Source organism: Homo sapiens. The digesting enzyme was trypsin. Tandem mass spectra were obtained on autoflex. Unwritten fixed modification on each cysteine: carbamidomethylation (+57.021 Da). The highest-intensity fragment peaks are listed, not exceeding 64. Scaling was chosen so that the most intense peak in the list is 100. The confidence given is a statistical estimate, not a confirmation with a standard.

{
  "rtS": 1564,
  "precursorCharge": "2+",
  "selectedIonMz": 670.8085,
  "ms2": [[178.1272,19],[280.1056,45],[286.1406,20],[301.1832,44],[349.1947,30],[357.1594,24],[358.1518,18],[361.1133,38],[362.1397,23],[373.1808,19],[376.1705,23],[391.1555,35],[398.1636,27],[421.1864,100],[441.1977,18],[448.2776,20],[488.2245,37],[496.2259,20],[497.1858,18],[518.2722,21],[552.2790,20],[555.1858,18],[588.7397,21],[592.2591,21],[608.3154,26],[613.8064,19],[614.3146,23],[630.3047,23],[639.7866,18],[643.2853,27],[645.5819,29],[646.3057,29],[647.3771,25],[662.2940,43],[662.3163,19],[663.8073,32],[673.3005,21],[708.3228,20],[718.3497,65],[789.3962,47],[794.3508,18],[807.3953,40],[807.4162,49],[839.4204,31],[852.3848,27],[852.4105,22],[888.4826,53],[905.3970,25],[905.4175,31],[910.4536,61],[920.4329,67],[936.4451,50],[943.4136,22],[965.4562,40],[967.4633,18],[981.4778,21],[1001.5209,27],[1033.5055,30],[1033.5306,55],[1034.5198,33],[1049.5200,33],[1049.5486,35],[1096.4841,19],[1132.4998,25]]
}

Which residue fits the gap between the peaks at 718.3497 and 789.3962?
The observed gap, 71.0465, agrees with the residue mass of alanine (A), 71.0371.

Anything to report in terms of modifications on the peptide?
No reportable modification.

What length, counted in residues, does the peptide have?
Its length is 11 residues.

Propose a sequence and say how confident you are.
CFLMACEKPGK
Match probability: 98%
Next best: none in contention

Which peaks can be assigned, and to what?
280.1056 = a(2), 301.1832 = y(3), 361.1133 = int(ACE), 421.1864 = b(3), 588.7397 = b(10)-H2O++, 662.2940 = precursor-NH3++, 718.3497 = y(6), 789.3962 = y(7), 920.4329 = y(8), 1033.5055 = y(9)

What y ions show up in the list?
y3, y6, y7, y8 and y9.

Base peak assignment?
m/z 421.1864 corresponds to b(3), i.e. the first 3 residues (CFL), charge 1+.